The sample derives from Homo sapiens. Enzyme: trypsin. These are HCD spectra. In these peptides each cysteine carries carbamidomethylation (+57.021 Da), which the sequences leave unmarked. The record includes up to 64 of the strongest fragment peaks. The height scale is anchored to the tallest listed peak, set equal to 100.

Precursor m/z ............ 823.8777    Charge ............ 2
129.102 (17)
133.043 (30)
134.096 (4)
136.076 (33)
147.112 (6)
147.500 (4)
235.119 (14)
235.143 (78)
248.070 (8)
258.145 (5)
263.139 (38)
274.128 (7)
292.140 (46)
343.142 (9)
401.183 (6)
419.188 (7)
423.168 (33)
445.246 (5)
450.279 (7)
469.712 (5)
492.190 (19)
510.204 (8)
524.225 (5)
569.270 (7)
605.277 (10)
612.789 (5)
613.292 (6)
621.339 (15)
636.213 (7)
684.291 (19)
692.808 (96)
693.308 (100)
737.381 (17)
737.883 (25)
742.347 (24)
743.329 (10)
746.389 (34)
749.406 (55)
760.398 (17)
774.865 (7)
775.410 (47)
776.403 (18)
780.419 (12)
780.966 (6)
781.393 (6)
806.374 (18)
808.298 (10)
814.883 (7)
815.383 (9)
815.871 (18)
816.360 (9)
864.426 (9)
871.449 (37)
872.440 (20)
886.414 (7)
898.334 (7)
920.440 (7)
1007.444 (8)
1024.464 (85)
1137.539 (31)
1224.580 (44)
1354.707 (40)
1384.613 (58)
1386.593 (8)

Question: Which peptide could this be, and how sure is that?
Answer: YVCSICDQGNFRK [99%]

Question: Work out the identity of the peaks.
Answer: 147.11 (y1) | 450.28 (y3) | 621.34 (y5) | 749.41 (y6) | 864.43 (y7) | 1024.46 (y8) | 1137.54 (y9) | 569.27 (y9^2) | 1224.58 (y10) | 612.79 (y10^2) | 1384.61 (y11) | 692.81 (y11^2) | 742.35 (y12^2) | 263.14 (b2) | 423.17 (b3) | 510.20 (b4) | 898.33 (b7) | 129.10 (y1-18) | 1007.44 (y8-17) | 684.29 (y11-17^2) | 492.19 (b4-18) | 605.28 (b5-18) | 235.14 (a2) | 814.88 (prec-18^2) | 248.07 (CS internal) | 133.04 (imm(C(cam))) | 136.08 (imm(Y)) | 613.29 (y10^2 iso1) | 693.31 (y11^2 iso1) | 815.38 (prec-18^2 iso1)

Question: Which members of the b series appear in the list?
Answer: b2, b3, b4 and b7.

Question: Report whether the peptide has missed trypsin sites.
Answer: 1, located after R12.